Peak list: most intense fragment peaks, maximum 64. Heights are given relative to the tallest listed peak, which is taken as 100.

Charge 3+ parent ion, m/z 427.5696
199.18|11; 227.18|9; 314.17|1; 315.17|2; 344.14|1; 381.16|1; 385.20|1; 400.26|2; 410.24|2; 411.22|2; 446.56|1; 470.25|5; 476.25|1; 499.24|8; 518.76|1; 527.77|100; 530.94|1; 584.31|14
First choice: LLDGIHGVTAER (strong)
Modifications: none
Precursor error: -1.2 ppm
From protein: Serine/threonine-protein kinase ULK1 (Ulk1, O70405)
Measured neutral mass: 1279.687 Da
Peak annotations: y10++ at 527.77; y11++ at 584.31; a2+ at 199.18; b2+ at 227.18; y9++ at 470.25; y7++ at 385.20; y4+ at 476.25; y10-H2O++ at 518.76

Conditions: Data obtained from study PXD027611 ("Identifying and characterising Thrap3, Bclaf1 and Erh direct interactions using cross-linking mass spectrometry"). In terms of species, the sample is from Mus musculus. Experimental condition: strain: mouse embryonic stem cells; material: nuclear extract; treatment: DSSO cross-linking; extract: anti-ARID1A immunoprecipitation, high-pH reversed-phase fractionated. Peptides were generated by digestion with trypsin. Note that the data were acquired on Orbitrap Fusion Lumos with CID fragmentation.